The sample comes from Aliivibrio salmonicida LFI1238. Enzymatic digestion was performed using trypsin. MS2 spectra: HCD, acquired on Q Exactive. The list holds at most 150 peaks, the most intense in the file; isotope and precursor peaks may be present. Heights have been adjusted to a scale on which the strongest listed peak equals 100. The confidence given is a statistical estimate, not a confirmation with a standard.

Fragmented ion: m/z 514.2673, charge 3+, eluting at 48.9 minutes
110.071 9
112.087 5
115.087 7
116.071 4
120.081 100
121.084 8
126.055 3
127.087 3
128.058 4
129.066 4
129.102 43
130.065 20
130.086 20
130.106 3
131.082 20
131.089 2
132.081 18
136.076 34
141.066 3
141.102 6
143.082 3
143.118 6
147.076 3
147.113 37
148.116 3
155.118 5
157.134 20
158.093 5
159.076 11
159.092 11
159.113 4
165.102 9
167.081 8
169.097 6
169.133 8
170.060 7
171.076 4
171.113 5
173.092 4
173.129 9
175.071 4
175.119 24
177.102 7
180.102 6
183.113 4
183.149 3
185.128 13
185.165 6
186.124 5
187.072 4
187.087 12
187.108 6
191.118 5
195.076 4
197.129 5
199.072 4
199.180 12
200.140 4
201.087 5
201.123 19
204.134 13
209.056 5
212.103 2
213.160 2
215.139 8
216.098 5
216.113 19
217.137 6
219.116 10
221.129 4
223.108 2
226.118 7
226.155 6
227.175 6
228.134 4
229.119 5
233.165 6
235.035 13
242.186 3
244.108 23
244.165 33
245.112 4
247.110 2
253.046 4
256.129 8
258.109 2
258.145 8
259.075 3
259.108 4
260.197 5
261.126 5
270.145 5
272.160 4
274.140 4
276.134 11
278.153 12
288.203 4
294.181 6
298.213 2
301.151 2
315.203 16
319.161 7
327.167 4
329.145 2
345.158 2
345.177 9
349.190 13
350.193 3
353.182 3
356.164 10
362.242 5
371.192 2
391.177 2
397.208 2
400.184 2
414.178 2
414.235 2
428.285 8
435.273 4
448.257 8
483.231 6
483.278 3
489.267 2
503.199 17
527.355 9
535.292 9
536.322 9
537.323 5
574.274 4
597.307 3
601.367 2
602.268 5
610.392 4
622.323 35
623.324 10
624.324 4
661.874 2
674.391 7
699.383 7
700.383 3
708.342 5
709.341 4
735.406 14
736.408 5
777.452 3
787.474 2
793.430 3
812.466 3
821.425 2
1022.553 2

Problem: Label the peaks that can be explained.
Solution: y(1) +K = 147.113, y(2) +M = 278.153, y(3) +A = 349.190, y(4) +V = 448.257, y(5) +S = 535.292, y(6) +S = 622.323, y(7) +I = 735.406, y(10) +SSL = 1022.553, b(2) +GW = 244.108, b(3) +F = 391.177, y(1)-18 = 129.102, y(1)-17 = 130.086, y(2)-17 = 261.126, a(2) = 216.113, int(SSV-18) = 256.129, int(SVA) = 258.145, int(SSV) = 274.140, int(SSVA) = 345.177, imm(F) = 120.081, imm(W) = 159.092, imm(F) M+1 = 121.084, y(1)-18 M+1 = 130.106, y(1)-17 M+1 = 131.089, y(1) M+1 = 148.116, b(2) M+1 = 245.112, y(3) M+1 = 350.193, y(6) M+1 = 623.324, y(6) M+2 = 624.324, y(7) M+1 = 736.408

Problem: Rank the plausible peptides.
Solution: GWFQSSLISSVAMK
Confidence: high

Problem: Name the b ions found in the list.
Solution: b2 and b3.

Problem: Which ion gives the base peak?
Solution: The signal at m/z 120.081 corresponds to imm(F), namely the immonium ion of phenylalanine.

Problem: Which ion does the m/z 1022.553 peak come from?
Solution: m/z 1022.553 corresponds to y(10), i.e. the last 10 residues (SSLISSVAMK), charge 1+.

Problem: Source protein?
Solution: Isoleucine--tRNA ligase (ileS, B6EMY6), residues 583 to 596.